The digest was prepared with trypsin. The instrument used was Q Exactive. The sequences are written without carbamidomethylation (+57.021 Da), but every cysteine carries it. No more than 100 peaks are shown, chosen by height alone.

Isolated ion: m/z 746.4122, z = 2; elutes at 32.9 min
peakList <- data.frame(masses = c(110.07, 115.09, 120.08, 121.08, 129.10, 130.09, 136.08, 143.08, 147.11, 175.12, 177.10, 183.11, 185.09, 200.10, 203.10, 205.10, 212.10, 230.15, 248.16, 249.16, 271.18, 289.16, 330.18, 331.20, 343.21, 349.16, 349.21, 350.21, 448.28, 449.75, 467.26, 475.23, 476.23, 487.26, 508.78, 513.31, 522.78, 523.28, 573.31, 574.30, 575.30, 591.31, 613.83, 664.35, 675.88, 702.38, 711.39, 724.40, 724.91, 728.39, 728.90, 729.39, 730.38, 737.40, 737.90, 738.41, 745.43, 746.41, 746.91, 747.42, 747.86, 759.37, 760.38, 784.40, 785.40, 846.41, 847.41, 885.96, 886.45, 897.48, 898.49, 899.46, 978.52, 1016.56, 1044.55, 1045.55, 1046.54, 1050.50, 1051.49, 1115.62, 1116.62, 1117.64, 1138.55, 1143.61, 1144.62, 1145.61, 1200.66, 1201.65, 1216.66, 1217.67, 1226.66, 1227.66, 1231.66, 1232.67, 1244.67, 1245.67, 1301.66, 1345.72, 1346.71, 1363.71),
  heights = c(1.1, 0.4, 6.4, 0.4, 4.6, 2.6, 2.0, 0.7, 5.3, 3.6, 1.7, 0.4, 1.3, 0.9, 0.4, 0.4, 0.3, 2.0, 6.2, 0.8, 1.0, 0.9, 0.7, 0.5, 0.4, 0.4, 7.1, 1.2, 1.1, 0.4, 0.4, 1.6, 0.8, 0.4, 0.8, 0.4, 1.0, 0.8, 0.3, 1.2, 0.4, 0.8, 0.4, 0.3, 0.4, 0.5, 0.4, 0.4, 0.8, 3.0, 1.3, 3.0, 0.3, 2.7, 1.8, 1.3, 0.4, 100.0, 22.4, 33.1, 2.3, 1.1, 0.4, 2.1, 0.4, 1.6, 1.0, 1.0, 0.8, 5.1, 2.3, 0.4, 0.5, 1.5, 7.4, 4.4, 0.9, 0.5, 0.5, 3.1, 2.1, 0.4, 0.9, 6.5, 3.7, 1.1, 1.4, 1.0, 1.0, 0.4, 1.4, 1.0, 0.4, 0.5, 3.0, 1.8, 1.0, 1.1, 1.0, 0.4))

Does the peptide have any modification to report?
No, none to report.

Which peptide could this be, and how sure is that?
AAGVAREELFVTTK
Assignment confidence: very high
Other contenders: none in contention

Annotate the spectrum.
a2	115.09
immonium F	120.08
immonium F iso1	121.08
y1-H2O	129.10
y1-NH3	130.09
b2	143.08
y1	147.11
internal-TT-H2O	185.09
b3	200.10
internal-TT	203.10
y2-H2O	230.15
y2	248.16
y2 iso1	249.16
y3-H2O	331.20
y3	349.21
y3 iso1	350.21
y4	448.28
b10++	522.78
b10++ iso1	523.28
b12-H2O++	613.83
b13-H2O++	664.35
y13-NH3++	702.38
p-H2O++	737.40
p-H2O++ iso1	737.90
p-H2O++ iso2	738.41
p++	746.41
p++ iso1	746.91
p++ iso2	747.42
b8	784.40
b8 iso1	785.40
b9	897.48
b9 iso1	898.49
a10	1016.56
b10	1044.55
b10 iso1	1045.55
b10 iso2	1046.54
a11	1115.62
a11 iso1	1116.62
b11	1143.61
b11 iso1	1144.62
b11 iso2	1145.61
a12	1216.66
a12 iso1	1217.67
b12-H2O	1226.66
b12-H2O iso1	1227.66
b12	1244.67
b12 iso1	1245.67
b13	1345.72
b13 iso1	1346.71
Likely also present: GFDNLHDHYSGFSGQVGENR, 3+, precursor 746.00. Ions: y1 175.12, b2 205.10, y2 289.16, y4 475.23, y5 574.30, y7 759.37, y8 846.41, y10 1050.50